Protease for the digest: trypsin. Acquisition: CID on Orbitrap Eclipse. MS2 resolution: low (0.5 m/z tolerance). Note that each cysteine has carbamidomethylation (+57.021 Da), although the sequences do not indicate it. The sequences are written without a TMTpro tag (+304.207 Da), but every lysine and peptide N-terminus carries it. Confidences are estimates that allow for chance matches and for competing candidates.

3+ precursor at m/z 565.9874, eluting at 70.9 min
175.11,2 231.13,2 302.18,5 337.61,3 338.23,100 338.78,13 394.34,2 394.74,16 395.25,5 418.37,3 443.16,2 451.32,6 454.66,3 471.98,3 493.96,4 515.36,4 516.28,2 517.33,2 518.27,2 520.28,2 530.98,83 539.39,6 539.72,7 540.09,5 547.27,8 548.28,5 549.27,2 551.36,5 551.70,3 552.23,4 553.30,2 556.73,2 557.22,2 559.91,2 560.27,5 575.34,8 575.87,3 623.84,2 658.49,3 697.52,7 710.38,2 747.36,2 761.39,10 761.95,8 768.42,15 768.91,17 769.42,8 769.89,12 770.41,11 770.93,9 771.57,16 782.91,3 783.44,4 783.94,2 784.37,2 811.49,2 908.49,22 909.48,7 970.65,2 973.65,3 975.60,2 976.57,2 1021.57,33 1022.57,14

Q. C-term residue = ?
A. Arginine (R).

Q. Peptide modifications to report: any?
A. Nope.

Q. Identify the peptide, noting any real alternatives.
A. {"RVDLPTYPFQR": "99%"}

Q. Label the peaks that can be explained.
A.
b1++: 231.13
b3++: 338.23
b4++: 394.74
y7++: 454.66
b6++: 493.96
y4+: 547.27
b7++: 575.34
b8++: 623.84
b3-NH3+: 658.49
b9++: 697.52
y5+: 710.38
b10++: 761.39
b4-H2O+: 770.41
b4-NH3+: 771.57
y6+: 811.49
y7+: 908.49
y7+ M+1: 909.48
y8+: 1021.57
y8+ M+1: 1022.57

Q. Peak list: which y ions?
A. y4, y5, y6, y7 and y8.

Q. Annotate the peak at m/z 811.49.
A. m/z 811.49 is identified as y6+, representing the last 6 residues (TYPFQR), charge 1+.

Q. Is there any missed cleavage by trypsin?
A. Cleavage did not occur after R1; the total is 1.

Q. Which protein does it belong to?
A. Malonyl CoA-acyl carrier protein transacylase (KY5_7335, A0A291QLL4), residues 5440 to 5450; it is shared, with other genes numbering 1.